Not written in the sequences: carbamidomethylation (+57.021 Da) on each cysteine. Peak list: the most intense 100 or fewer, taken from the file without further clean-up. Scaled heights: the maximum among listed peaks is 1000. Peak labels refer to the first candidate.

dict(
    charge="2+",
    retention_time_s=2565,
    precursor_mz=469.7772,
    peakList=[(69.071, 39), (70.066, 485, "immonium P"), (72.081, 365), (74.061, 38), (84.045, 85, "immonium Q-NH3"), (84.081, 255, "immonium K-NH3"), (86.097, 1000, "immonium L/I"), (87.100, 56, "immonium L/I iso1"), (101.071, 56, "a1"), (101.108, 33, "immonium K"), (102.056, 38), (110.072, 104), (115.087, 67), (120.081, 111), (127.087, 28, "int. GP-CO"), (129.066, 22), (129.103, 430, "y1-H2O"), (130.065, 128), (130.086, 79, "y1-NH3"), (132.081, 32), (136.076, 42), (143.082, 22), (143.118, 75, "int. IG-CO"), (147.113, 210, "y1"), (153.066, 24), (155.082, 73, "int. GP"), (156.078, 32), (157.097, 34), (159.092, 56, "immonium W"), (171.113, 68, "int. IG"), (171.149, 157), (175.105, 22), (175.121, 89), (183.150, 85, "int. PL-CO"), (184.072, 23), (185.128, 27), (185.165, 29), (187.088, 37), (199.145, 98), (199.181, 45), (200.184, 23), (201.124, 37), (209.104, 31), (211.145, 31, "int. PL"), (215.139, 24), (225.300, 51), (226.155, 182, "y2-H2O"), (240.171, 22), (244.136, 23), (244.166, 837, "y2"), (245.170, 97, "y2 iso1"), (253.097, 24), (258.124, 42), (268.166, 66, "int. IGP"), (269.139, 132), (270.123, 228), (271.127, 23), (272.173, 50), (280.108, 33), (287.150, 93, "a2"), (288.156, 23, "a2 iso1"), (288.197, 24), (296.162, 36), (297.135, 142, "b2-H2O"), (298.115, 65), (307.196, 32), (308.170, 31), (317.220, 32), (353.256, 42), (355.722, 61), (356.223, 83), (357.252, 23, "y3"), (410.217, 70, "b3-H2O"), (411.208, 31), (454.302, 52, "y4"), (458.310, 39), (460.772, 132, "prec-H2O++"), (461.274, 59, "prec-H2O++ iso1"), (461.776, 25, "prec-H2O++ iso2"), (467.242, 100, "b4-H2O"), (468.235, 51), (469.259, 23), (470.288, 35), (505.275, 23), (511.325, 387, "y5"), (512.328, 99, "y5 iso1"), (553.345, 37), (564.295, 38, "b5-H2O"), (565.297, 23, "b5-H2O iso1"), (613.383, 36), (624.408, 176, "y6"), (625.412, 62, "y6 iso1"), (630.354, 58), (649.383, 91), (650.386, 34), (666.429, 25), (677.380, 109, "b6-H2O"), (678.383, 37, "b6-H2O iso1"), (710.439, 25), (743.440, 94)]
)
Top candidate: QWIGPLPK
Confidence: 99%
Modifications: none | Elemental formula: C46H71N11O10 | Mass error: +1.4 ppm | Explained intensity: 64% | Bonds covered: 6 of 7 | Stretches of unproven order: Q1-W2

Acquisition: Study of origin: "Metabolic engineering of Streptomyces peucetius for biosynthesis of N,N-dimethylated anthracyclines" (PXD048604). The analysed material came from Streptomyces peucetius subsp. caesius. Cleavage enzyme: trypsin. Acquisition: HCD on Q Exactive HF.